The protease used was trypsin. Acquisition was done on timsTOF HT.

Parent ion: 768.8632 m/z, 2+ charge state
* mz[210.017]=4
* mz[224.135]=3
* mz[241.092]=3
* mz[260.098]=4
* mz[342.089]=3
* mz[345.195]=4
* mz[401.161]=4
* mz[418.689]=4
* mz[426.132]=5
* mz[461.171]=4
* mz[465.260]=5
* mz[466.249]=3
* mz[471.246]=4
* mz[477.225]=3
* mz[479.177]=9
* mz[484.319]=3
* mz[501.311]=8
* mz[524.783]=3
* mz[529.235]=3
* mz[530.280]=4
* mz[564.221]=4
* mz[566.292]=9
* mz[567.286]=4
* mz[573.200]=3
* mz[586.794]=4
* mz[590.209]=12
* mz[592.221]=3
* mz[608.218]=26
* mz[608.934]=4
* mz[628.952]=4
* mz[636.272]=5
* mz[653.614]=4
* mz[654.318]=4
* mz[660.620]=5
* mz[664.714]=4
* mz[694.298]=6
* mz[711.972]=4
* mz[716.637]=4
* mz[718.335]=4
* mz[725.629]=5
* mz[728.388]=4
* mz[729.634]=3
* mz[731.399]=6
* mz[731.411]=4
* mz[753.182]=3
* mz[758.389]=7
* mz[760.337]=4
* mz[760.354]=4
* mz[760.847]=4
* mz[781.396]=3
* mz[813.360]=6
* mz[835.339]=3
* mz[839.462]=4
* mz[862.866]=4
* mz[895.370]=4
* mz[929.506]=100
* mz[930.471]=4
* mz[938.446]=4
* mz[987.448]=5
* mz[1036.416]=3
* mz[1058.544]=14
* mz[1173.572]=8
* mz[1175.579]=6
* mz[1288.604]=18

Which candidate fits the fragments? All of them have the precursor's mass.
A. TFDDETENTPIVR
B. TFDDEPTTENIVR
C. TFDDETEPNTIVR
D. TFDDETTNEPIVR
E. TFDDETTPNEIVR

B
Matched b and y ions by option: 9 for A, 11 for B, 8 for C, 9 for D and 8 for E.

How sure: near certain, 99%
Annotation: 461.17 (b4-H2O+), 465.26 (y8++), 479.18 (b4+), 501.31 (y4+), 590.21 (b5-H2O+), 608.22 (b5+), 718.34 (y12++), 731.40 (y6+), 760.35 (precursor-NH3++), 929.51 (y8+), 1036.42 (b9+), 1058.54 (y9+), 1173.57 (y10+), 1288.60 (y11+)